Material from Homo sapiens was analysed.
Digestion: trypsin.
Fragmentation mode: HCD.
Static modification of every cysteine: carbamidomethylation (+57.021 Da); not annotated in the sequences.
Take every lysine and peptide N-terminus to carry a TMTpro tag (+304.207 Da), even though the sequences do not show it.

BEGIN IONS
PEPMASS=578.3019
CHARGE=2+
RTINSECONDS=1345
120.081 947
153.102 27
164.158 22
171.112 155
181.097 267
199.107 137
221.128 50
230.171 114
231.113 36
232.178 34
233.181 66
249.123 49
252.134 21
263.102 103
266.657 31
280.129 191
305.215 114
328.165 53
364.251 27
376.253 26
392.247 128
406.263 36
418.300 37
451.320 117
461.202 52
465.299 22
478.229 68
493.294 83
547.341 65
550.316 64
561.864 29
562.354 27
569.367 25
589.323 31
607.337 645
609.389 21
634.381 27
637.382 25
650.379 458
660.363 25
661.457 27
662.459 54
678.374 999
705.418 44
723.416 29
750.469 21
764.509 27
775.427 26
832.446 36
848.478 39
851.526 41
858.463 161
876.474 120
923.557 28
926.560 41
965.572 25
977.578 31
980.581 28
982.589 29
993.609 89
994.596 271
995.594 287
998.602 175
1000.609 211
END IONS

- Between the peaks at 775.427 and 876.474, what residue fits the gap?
  The distance between the peaks is 101.047, which fits the residue mass of threonine (T), 101.048.

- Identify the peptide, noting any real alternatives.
  STGGAPTFN
P(correct): 0.99
Alternatives: none in contention

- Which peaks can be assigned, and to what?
  280.129: y2, 478.229: y4, 392.247: b1, 493.294: b2, 550.316: b3, 607.337: b4, 678.374: b5, 775.427: b6, 876.474: b7, 263.102: y2-NH3, 461.202: y4-NH3, 589.323: b4-H2O, 660.363: b5-H2O, 858.463: b7-H2O, 364.251: a1, 465.299: a2, 650.379: a5, 848.478: a7, 171.112: PT-CO internal, 181.097: PT-H2O internal, 199.107: PT internal, 221.128: TF-CO internal, 231.113: TF-H2O internal, 249.123: TF internal, 120.081: F immonium, 305.215: whole tag

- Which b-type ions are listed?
  b1, b2, b3, b4, b5, b6 and b7.